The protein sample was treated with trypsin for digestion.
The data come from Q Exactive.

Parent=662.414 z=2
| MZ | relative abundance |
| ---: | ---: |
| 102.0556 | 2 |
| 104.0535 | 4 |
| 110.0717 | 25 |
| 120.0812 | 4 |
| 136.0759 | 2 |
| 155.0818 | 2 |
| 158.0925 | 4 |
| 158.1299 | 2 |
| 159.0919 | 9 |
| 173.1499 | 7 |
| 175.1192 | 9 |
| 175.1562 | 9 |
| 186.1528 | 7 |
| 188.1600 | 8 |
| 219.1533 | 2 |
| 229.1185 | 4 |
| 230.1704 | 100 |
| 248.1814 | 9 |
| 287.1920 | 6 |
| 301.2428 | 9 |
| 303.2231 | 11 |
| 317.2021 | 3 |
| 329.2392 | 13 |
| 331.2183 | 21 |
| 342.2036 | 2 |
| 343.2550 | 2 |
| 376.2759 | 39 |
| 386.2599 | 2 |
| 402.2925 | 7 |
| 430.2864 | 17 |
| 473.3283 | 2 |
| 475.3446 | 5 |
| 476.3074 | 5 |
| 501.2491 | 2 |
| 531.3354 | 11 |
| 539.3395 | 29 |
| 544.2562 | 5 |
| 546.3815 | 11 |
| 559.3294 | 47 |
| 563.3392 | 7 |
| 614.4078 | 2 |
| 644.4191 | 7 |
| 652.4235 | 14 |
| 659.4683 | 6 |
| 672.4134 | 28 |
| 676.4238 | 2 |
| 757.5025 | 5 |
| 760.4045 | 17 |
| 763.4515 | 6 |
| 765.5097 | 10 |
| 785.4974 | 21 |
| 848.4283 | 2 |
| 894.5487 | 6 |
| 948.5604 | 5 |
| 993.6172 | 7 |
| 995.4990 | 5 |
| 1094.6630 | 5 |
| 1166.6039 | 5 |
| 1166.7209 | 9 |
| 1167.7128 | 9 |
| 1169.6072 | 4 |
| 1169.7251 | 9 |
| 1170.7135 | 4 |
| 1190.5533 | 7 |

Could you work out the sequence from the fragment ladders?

The precursor's neutral mass is 1322.813 Da, given m/z 662.414 and charge 2+.

Starting from water plus a proton (19.018), the y series reads from the C-terminus:
y1 376.2759: +357.2581 = K(+229.16)
y2 539.3395: +163.0636 = Y
y3 652.4235: +113.0840 = L/I
y4 765.5097: +113.0862 = L/I
y5 894.5487: +129.0390 = E
y6 993.6172: +99.0685 = V
MH+ exceeds the last y ion by 330.20, corresponding to T with the terminal +229.16

b ions: N-terminus first, starting mass one proton (1.007):
b1 331.2183: +330.2110 = T with the terminal +229.16
b2 430.2864: +99.0681 = V
b3 559.3294: +129.0430 = E
b4 672.4134: +113.0840 = L/I
b5 785.4974: +113.0840 = L/I
b6 948.5604: +163.0630 = Y
From the last b ion to the whole peptide (MH+, less water): 357.25 = K(+229.16)

It matches [TMT6plex]-TVELLYK[TMT6plex], which is 1322.822 Da by calculation. The masses do not tell L from I, so that choice is not read from the ladders.

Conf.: very strong, 99%
Assignments: 230.17 [tag ion], 559.33 [b3], 376.28 [y1], 539.34 [y2], 672.41 [b4], 785.50 [b5], 331.22 [b1], 430.29 [b2], 652.42 [y3], 303.22 [a1], 531.34 [a3], 765.51 [y4], 644.42 [a4], 402.29 [a2], 993.62 [y6], 894.55 [y5], 757.50 [a5], 948.56 [b6], 229.12 [int VE], 136.08 [imm. Y], 342.20 [int VEL], 102.06 [imm. E]
Probably co-isolated: [TMT6plex]-SLTNDWEDHLAVK[TMT6plex] (3+), giving 475.34 [y2], 546.38 [y3], 659.47 [y4], 760.40 [b5], 1190.55 [b8]